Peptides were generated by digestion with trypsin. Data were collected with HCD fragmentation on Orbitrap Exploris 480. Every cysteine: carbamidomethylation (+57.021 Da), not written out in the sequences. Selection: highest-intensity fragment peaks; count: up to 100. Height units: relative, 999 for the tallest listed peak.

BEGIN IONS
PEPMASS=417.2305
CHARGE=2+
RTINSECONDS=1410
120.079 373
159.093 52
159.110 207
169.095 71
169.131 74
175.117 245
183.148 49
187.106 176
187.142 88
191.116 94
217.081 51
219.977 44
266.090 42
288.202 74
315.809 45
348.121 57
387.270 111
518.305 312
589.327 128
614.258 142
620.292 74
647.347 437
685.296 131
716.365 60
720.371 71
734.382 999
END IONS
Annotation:
ion	m/z
a2	159.110
b2-H2O	169.095
y1	175.117
b2	187.106
internal SE	217.081
y2	288.202
internal SEM	348.121
y3	387.270
y4	518.305
y5	647.347
y6-H2O	716.365
y6	734.382
Best candidate: VSEMVLR
Probability correct: 0.99
Competing matches: none in contention
Modifications: none | Elemental formula: C35H64N10O11S | Monoisotopic mass: 832.4477 Da | Mass error: -1.5 ppm | Cleavages seen: 6 of 6 | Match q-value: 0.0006 | Precursor neutral mass: 832.446 Da | Order not fixed by the main ion series: none